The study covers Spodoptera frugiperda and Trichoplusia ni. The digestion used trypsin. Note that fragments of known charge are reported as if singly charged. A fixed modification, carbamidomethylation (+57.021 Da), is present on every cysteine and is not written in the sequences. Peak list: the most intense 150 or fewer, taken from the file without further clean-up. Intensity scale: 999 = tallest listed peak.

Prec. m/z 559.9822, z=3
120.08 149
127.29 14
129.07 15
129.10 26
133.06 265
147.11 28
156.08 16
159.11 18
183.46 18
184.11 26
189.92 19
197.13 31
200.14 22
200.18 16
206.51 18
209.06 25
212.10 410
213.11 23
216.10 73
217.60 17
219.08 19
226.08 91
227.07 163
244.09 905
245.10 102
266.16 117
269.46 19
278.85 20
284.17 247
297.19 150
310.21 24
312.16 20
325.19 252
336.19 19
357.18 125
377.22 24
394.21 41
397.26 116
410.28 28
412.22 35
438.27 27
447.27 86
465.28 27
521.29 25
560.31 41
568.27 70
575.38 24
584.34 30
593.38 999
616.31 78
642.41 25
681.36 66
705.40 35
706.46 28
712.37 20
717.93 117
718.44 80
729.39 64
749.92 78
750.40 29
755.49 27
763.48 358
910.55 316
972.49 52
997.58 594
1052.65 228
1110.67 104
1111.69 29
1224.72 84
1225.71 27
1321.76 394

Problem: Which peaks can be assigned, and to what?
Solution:
147.11,y1
284.17,y2
397.26,y3
593.38,y5
297.19,y5++
706.46,y6
763.48,y7
910.55,y8
997.58,y9
1110.67,y10
1224.72,y11
1321.76,y12
717.93,y13++
244.09,b2
357.18,b3
568.27,b5
681.36,b6
129.10,y1-H2O
266.16,y2-H2O
226.08,b2-H2O
227.07,b2-NH3
216.10,a2
184.11,PN-CO internal
197.13,PV internal
212.10,PN internal
310.21,IPV internal
325.19,LPN internal
412.22,PNIS internal
438.27,LPNI internal
447.27,PVIH internal
616.31,PNISFG internal
120.08,immonium F
213.11,PN internal M+1
245.10,b2 M+1
718.44,y13++ M+1

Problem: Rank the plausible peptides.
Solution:
* DQLPNISFGIPVIHK, probability 0.99

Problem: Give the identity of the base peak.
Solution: The annotation at m/z 593.38 is y5, which stands for the last 5 residues (PVIHK), charge 1+.

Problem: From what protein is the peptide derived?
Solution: Nuclear pore complex protein Nup153 (LOC113506133, A0A7E5WVF1, Trichoplusia ni), residues 403 to 417.

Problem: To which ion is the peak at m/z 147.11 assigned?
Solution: At m/z 147.11 the ion is y1, which denotes the last residue (K), charge 1+.

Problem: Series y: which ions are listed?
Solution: y1, y2, y3, y5, y6, y7, y8, y9, y10, y11, y12 and y13.